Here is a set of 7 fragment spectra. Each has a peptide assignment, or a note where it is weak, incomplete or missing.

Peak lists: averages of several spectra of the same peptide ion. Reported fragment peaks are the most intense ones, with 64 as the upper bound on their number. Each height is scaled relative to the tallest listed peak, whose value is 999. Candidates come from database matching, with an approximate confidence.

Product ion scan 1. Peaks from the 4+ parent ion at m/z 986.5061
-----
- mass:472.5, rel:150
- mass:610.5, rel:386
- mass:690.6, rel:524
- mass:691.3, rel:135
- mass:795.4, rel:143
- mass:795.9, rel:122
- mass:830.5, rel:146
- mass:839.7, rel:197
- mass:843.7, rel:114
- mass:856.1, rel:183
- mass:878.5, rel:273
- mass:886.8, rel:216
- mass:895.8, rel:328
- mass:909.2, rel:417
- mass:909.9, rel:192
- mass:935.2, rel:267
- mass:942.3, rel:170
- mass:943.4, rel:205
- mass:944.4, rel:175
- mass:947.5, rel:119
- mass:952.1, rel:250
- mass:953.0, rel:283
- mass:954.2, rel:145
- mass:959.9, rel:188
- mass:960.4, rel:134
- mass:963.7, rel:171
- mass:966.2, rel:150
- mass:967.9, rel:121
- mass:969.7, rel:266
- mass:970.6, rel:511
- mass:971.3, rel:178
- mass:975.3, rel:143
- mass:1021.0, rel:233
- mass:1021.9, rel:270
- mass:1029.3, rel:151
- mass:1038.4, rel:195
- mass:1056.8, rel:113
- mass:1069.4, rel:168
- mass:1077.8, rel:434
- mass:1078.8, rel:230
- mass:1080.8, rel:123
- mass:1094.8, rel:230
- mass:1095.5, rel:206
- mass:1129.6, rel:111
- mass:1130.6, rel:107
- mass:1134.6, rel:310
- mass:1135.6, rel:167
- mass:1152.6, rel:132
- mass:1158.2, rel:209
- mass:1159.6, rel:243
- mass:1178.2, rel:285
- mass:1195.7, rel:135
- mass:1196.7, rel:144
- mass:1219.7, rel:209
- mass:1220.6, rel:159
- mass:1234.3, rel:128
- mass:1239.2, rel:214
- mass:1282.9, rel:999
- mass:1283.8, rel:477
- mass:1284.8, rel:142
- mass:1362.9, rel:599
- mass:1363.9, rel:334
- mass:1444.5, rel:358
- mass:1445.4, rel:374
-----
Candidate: VHHVNENILYC[+57.0215]PLSILTALAMVYLGARGNTESQMK (very likely, 90%)
Mods: carbamidomethylation on C11
From protein: Ovalbumin-related protein Y (SERPINB14B, P01014)
Explained peaks: y(16)^2 878.5, y(17)^2 935.2, y(18)^2 970.6, y(19)^2 1021.0, y(20)^2 1077.8, y(23)^2 1234.3, y(24)^2 1282.9, y(25)^2 1362.9, y(25)^3 909.2, y(26)^2 1444.5, b(8) 943.4, b(8)^2 472.5, b(10) 1219.7, b(10)^2 610.5, b(11)^2 690.6, b(13)^2 795.4, b(15)^2 895.8, b(16)^2 952.1, b(19)^2 1094.8, b(21)^2 1195.7, b(7) or b(22)^3 830.5, b(10) M+1 1220.6

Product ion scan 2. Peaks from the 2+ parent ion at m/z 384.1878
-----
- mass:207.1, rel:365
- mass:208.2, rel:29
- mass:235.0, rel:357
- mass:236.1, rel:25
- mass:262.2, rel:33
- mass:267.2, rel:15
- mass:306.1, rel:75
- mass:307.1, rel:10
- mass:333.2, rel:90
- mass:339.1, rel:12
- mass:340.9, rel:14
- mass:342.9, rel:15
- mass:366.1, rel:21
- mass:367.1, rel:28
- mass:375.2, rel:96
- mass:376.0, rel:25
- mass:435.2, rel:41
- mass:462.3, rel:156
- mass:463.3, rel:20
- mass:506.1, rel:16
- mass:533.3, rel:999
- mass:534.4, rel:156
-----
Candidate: SFAEASR (near certain, 99%)
Mods: none
From protein: Ovostatin (P20740)
Explained peaks: y(2) 262.2, y(3) 333.2, y(4) 462.3, y(5) 533.3, b(2) 235.0, b(3) 306.1, b(4) 435.2, a(2) 207.1, prec-H2O^2 375.2, y(4) M+1 463.3, y(5) M+1 534.4

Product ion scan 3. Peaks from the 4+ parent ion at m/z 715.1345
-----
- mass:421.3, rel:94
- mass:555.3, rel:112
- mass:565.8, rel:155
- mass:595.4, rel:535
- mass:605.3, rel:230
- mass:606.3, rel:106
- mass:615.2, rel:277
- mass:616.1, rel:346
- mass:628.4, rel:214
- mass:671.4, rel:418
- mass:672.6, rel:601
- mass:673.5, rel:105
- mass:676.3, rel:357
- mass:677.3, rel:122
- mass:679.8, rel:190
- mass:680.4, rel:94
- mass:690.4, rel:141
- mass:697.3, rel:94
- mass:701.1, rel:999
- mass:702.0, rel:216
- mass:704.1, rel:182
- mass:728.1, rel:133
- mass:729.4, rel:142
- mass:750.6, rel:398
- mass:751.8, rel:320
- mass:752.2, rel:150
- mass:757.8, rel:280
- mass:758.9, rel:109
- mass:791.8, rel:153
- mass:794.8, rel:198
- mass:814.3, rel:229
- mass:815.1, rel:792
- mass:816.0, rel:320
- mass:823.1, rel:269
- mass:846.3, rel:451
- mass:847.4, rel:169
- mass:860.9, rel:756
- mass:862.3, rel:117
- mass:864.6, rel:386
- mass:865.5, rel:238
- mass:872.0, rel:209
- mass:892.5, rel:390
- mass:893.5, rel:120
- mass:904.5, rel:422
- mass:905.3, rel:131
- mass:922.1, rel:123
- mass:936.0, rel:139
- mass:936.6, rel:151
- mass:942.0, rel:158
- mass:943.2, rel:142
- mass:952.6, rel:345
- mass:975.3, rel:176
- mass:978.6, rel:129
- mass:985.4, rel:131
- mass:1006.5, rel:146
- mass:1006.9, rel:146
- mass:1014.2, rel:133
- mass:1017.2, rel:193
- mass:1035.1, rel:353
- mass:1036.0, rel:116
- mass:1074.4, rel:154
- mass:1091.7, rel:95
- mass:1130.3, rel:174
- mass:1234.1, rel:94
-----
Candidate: LMANSAGSVADLVEVGIRVEGLADVIMK (near certain, 99%)
Mods: none
From protein: Vitellogenin-2 (VTG2, P02845)
Explained peaks: y(5) 605.3, y(6) 676.3, y(8) 846.3, y(9) 975.3, y(10) 1074.4, y(11)^2 616.1, y(12)^2 672.6, y(13)^2 701.1, y(14)^2 750.6, y(15)^2 815.1, y(16)^2 864.6, y(18)^2 978.6, y(19)^2 1014.2, y(26)^3 872.0, b(12) 1130.3, b(14)^2 679.8, b(15)^2 729.4, b(18)^2 892.5, b(19)^2 942.0, b(20)^2 1006.5, b(21)^2 1035.1, b(22)^2 1091.7, b(25)^2 1234.1, b(16)^2 or y(22)^3 757.8, b(17)^2 or b(9)-NH3 814.3, y(5) M+1 606.3, y(6) M+1 677.3, y(8) M+1 847.4

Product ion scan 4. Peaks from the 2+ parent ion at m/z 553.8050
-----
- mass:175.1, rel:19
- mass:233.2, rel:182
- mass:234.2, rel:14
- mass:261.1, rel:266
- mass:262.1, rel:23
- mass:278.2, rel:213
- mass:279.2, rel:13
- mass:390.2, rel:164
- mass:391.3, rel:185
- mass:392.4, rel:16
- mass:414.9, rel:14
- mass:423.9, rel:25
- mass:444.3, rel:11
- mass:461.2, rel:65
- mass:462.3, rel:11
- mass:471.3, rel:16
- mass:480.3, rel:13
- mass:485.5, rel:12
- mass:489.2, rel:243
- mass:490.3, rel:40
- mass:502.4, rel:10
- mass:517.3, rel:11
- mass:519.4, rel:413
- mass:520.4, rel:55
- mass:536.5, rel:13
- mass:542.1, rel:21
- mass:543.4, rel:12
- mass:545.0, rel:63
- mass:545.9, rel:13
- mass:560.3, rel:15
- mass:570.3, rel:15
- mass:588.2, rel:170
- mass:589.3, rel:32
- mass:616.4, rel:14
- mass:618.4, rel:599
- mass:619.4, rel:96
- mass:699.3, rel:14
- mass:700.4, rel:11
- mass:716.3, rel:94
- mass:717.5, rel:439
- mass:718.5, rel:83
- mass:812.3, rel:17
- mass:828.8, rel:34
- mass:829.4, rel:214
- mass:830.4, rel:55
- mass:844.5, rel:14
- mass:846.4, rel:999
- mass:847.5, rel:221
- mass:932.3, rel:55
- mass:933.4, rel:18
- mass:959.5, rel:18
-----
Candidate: FLEVVQLCR (near certain, 99%)
Mods: none
From protein: Vitellogenin-2 (VTG2, P02845)
Explained peaks: y(2) 278.2, y(3) 391.3, y(4) 519.4, y(5) 618.4, y(6) 717.5, y(7) 846.4, y(7)^2 423.9, b(2) 261.1, b(3) 390.2, b(4) 489.2, b(5) 588.2, b(6) 716.3, b(7) 829.4, b(8) 932.3, a(2) 233.2, a(4) 461.2, prec-H2O^2 545.0, y(3) M+1 392.4, b(4) M+1 490.3, y(4) M+1 520.4, b(5) M+1 589.3, y(5) M+1 619.4, y(6) M+1 718.5, b(7) M+1 830.4, y(7) M+1 847.5, b(8) M+1 933.4

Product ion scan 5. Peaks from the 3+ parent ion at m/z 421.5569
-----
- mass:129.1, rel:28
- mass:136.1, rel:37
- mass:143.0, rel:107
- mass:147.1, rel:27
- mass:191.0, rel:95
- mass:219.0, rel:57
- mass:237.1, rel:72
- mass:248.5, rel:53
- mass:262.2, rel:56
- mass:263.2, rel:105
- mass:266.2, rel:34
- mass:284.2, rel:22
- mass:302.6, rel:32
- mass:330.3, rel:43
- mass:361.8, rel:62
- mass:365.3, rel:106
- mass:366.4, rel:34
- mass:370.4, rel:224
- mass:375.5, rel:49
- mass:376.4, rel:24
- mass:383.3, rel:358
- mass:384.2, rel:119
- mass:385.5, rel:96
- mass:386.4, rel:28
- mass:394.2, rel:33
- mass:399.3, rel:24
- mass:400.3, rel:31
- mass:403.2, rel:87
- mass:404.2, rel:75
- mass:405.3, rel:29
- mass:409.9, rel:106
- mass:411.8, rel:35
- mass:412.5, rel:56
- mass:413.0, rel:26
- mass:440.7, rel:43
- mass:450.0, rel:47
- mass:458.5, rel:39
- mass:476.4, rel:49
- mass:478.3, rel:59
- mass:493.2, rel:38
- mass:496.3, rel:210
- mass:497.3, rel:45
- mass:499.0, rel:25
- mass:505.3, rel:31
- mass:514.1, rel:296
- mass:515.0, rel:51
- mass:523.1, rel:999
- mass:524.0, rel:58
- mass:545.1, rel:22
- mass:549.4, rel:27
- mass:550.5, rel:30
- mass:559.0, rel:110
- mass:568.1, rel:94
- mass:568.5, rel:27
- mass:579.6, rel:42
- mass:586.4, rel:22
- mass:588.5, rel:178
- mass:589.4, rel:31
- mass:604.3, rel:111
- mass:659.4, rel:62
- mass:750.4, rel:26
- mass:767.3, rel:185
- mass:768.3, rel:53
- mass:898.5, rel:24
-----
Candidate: SMKEQYIVHK (near certain, 99%)
Mods: none
From protein: Mucin-5B (MUC5B, Q98UI9)
Explained peaks: y(1) 147.1, y(2) 284.2, y(3) 383.3, y(4) 496.3, y(5) 659.4, y(6)^2 394.2, y(6)^3 263.2, y(8)^2 523.1, y(9)^2 588.5, b(2) 219.0, b(5) 604.3, b(5)^2 302.6, b(6) 767.3, b(7)^2 440.7, b(9)^2 559.0, y(1)-H2O 129.1, y(2)-H2O 266.2, y(3)-H2O 365.3, y(4)-H2O 478.3, y(7)-H2O 898.5, a(2) 191.0, Y immonium 136.1, y(3)-H2O M+1 366.4, y(4) M+1 497.3, b(6) M+1 768.3

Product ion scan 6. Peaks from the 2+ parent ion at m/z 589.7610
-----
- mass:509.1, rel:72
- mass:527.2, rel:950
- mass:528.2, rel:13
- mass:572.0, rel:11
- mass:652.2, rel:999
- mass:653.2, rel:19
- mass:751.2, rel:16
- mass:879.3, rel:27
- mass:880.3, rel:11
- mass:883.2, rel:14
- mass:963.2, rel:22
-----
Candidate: GSAPDVPMQNY (very likely, 90%)
Mods: none
From protein: Vitellogenin-2 (VTG2, P02845)
Explained peaks: y(5) 652.2, y(8) 963.2, b(6) 527.2, b(9) 883.2, b(6)-H2O 509.1, b(6) M+1 528.2, y(5) M+1 653.2

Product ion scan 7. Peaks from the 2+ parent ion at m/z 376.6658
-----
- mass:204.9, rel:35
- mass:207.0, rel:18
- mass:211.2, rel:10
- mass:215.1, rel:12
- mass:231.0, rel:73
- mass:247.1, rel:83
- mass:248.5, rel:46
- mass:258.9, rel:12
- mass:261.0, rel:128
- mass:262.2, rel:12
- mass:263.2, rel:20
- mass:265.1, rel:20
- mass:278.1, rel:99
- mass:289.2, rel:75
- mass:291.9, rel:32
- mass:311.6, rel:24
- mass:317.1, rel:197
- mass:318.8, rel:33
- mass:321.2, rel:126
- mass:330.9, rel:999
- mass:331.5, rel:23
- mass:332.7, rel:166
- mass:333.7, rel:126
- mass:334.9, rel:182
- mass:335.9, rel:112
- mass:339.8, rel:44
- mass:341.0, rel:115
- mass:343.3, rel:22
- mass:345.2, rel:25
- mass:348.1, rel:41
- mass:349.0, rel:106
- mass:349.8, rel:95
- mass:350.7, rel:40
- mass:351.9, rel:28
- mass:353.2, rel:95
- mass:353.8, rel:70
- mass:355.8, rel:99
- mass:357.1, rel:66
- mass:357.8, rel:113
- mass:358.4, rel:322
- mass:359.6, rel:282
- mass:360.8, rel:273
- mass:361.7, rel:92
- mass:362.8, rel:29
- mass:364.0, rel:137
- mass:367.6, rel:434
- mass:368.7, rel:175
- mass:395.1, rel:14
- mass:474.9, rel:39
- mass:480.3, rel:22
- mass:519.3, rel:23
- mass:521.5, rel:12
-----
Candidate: CSSGSPSK (likely, 75%)
Explained peaks: y(3) 330.9, b(3) 278.1, b(4) 334.9, prec-H2O^2 367.6

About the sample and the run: Species sampled: Gallus gallus. Fragmentation technique: CID. Expect fragment mass errors of up to 0.5 m/z.